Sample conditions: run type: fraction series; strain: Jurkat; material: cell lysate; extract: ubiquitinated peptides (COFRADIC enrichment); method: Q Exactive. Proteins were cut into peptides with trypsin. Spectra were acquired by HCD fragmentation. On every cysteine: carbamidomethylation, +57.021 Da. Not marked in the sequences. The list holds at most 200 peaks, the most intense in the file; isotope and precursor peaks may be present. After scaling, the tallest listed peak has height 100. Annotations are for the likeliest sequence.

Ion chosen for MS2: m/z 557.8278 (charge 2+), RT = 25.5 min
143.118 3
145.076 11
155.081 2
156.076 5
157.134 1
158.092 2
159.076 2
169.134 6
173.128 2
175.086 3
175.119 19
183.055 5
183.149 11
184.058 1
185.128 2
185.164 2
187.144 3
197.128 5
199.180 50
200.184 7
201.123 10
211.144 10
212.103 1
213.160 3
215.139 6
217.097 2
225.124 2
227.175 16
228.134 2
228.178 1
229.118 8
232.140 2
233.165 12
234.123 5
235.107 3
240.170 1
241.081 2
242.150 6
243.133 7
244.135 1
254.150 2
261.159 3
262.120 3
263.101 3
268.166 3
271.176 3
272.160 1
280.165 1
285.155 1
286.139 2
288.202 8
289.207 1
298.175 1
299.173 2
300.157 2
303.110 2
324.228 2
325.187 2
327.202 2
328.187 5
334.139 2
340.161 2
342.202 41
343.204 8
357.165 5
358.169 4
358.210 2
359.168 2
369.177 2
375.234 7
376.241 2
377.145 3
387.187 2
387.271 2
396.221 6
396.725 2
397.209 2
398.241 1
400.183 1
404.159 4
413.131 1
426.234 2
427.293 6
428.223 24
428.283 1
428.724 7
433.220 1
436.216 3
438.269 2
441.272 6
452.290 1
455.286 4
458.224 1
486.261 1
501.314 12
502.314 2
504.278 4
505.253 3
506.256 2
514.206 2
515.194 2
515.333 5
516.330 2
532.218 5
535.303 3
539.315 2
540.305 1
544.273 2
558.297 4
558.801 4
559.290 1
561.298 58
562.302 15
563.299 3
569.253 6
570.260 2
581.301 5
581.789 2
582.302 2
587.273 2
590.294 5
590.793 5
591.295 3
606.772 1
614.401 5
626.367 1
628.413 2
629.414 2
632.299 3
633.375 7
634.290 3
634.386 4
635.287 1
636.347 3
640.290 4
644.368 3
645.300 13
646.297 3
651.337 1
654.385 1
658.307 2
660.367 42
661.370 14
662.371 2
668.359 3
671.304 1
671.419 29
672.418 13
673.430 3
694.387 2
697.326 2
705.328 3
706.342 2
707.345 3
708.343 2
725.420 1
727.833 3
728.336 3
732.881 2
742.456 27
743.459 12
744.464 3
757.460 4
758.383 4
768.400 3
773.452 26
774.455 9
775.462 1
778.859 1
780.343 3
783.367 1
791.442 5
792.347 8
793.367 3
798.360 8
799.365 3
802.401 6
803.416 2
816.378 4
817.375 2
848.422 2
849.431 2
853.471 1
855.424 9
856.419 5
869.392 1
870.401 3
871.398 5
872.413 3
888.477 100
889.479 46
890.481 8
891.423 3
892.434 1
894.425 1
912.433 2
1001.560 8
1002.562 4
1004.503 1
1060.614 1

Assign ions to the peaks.
y1-NH3 = 158.092, int(SL-CO) = 173.128, y1 = 175.119, int(LV-CO) = 185.164, a2 = 199.180, a2 iso1 = 200.184, int(SL) = 201.123, int(LV) = 213.160, b2 = 227.175, b2 iso1 = 228.178, int(IN(deam)) = 229.118, y2-NH3 = 271.176, int(VGE) = 286.139, y2 = 288.202, y2 iso1 = 289.207, int(N(deam)LV) = 328.187, b3 = 342.202, b3 iso1 = 343.204, y3-NH3 = 358.210, y3 = 375.234, y3 iso1 = 376.241, int(GESL) = 387.187, a4 = 427.293, int(IN(deam)LV) = 441.272, b4 = 455.286, y4 = 504.278, y5-NH3 = 544.273, y5 = 561.298, y5 iso1 = 562.302, y6 = 660.367, y6 iso1 = 661.370, y6 iso2 = 662.371, y7 = 773.452, y7 iso1 = 774.455, y7 iso2 = 775.462, y8 = 888.477, y8 iso1 = 889.479, y8 iso2 = 890.481, y9 = 1001.560, y9 iso1 = 1002.562

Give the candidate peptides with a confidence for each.
LIN(deam)LVGESLR (99%)